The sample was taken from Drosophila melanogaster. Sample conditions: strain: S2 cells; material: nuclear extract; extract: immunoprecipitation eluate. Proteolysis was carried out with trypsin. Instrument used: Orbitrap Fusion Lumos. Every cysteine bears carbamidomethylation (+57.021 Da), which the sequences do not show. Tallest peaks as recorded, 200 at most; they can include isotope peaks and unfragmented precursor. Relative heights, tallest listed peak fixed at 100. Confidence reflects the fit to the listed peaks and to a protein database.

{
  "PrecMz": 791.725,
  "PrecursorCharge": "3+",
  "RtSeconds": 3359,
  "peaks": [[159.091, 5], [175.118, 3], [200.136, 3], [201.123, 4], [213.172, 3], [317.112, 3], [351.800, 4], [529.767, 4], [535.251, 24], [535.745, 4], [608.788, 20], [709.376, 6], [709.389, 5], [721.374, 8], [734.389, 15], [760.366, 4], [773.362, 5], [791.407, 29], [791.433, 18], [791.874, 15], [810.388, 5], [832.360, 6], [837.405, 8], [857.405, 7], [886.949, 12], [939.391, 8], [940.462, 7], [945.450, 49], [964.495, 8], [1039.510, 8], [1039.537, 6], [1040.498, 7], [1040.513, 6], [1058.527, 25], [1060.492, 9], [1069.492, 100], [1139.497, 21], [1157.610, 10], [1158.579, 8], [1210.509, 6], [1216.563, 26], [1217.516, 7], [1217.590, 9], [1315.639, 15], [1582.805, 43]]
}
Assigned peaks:
y1 +R	175.118
y6	857.405
y8 +PD	1069.492
y8^2+	535.251
y9 +F	1216.563
y9^2+	608.788
y10 +V	1315.639
b8	832.360
b9 +L	945.450
b10 +I	1058.527
b10^2+	529.767
b11 +V	1157.610
Putative peptide: TSGKVEDDLIVFPDDFEYKR
Confidence: good
PTMs: none
Monoisotopic mass: 2372.1536 Da
Intensity explained: 48%
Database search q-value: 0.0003
Protein: Proteasomal ubiquitin receptor ADRM1 homolog (Rpn13, Q7K2G1)
Protein's organism: Drosophila melanogaster